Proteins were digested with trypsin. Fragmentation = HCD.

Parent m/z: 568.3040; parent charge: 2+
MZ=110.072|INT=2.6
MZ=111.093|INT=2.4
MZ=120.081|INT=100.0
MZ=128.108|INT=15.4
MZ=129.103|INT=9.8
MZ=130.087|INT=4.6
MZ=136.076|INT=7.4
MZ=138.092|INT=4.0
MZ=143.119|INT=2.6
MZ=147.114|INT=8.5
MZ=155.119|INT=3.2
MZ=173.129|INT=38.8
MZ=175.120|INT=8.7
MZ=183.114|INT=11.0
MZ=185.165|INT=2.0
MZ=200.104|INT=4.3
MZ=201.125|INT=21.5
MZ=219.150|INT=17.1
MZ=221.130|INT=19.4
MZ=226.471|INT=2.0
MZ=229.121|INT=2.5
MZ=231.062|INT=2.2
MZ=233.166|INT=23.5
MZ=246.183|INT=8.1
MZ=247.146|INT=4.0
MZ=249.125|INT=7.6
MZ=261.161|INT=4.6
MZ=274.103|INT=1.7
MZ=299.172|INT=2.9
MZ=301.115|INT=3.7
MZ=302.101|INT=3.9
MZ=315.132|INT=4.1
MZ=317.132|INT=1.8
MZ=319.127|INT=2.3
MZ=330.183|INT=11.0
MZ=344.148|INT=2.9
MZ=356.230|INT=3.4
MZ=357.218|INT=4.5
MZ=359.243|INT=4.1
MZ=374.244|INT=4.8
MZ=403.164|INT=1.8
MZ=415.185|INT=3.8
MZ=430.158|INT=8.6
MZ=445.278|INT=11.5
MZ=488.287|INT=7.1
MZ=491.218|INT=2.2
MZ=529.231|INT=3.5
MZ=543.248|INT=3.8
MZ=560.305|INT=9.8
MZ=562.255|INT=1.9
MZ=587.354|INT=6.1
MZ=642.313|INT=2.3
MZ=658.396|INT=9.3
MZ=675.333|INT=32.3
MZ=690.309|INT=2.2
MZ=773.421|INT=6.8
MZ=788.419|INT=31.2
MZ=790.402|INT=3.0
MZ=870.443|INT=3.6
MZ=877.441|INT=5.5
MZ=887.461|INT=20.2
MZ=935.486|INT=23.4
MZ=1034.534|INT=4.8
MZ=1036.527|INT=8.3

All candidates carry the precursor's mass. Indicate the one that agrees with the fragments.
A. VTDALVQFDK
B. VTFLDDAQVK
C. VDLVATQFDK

B, namely VTFLDDAQVK. Match counts for b and y ions: 4 for A, 10 for B and 2 for C.

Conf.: near certain, 99%
Fragment annotation: imm F 120.081, a_2 173.129, y_6 675.333, y_7 788.419, internal FL-CO 233.166, y_8 935.486, b_2 201.125, internal TF-CO 221.130, y_4 445.278, b_3-H2O 330.183, b_2-H2O 183.114, y_5 560.305, y_1-H2O 129.103, internal DDAQ 430.158, y_1 147.114, y_9 1036.527, y_2 246.183, internal TF 249.125, y_3 374.244, y_1-NH3 130.087, internal FL 261.161, y_3-NH3 357.218, internal AQ 200.104, internal DAQ 315.132, internal DDA 302.101, internal LDDA 415.185, y_3-H2O 356.230, internal LDD 344.148, internal AQV 299.172, internal LD 229.121, internal DD 231.062, internal FLDD 491.218
Probably co-isolated: VFNDAVEALR/2 at m/z 567.30, with y_1 175.120, b_2 247.146, y_3 359.243, y_4 488.287, y_5 587.354, y_7 773.421, y_8 887.461, y_9 1034.534